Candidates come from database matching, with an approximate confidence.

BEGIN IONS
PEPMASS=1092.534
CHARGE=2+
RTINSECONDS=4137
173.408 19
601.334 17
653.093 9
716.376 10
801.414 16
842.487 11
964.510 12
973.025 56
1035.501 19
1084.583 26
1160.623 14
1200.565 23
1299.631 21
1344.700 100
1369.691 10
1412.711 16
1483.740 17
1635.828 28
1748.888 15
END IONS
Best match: EGNWTLAIVSDFVDVEAYR
Match probability: 60%
Measured neutral mass: 2183.053 Da
Ion assignments: 1200.57 y10 | 1299.63 y11 | 1412.71 y12 | 1483.74 y13

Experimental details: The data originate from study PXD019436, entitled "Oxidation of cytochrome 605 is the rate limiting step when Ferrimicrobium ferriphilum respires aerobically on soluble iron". The biological source of the sample is Ferrimicrobium acidiphilum DSM 19497. Sample details: strain: DSM 19497; material: cells. Enzyme: trypsin. These are HCD spectra acquired on Orbitrap Fusion.